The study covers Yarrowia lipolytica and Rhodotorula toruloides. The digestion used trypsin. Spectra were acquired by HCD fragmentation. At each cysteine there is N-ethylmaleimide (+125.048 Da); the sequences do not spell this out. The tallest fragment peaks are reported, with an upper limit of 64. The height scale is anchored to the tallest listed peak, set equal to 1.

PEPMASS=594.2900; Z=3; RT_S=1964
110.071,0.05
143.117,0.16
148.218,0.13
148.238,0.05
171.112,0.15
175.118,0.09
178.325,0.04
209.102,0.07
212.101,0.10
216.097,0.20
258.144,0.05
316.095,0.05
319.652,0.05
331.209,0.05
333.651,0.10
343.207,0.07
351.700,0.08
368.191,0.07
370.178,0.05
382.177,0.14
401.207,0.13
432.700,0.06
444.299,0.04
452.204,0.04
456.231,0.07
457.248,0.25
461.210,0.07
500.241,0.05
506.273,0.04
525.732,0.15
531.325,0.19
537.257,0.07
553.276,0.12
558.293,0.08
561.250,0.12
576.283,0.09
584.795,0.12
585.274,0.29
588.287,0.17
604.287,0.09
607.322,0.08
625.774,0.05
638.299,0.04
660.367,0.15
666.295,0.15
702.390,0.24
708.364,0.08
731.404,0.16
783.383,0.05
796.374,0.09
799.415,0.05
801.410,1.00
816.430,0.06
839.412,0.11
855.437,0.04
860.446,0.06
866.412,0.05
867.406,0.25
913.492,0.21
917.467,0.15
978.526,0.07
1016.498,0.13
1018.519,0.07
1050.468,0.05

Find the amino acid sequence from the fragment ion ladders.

The neutral mass is 1779.848 Da for the 3+ precursor at m/z 594.2900.

y ions in order from the C-terminus, measured from water plus a proton (19.018):
y1 175.118: +156.100 = R
y? 331.209: +156.091 = a gap consistent with R, or G + V
y? 444.299: +113.090 = L/I
y? 531.325: +87.026 = S
y? 660.367: +129.042 = E
y? 731.404: +71.037 = A
y? 860.446: +129.042 = E
y? 917.467: +57.021 = G
y? 1018.519: +101.052 = T
MH+ - last y ion: 762.34 = a gap, left open

b ladder, read from the N-terminal end, beginning with a proton (1.007):
b? 537.257: +536.250 = a gap, left open
b? 666.295: +129.038 = E
b? 1050.468: +384.173 = a gap consistent with C(+125.05) + R

b 666.295 plus y 1018.519 differs from the neutral mass plus two protons by 97.05 = P

Partial sequence: [gap 536.250]EPTGEAESL[gap 156.091]R. L stands for leucine or isoleucine, which have the same mass.

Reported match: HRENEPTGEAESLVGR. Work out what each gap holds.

536.250 Da is HREN, whose residues add up to 536.246.
156.091 Da is VG, whose residues add up to 156.090.
The peptide's calculated mass is 1779.850 Da.

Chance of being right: 0.99
Matched peaks:
531.325 y5
588.287 p-H2O(3+)
731.404 y7
660.367 y6
525.732 b9(2+)
917.467 y9
666.295 b5
382.177 b6(2+)
561.250 b10(2+)
333.651 b5(2+)
175.118 y1
558.293 y11(2+)
537.257 b4
461.210 b8(2+)
1018.519 y10
432.700 b7(2+)
860.446 y8
1050.468 b9
625.774 b11(2+)
110.071 imm H
331.209 y3
638.299 a5
452.204 b8-H2O(2+)
444.299 y4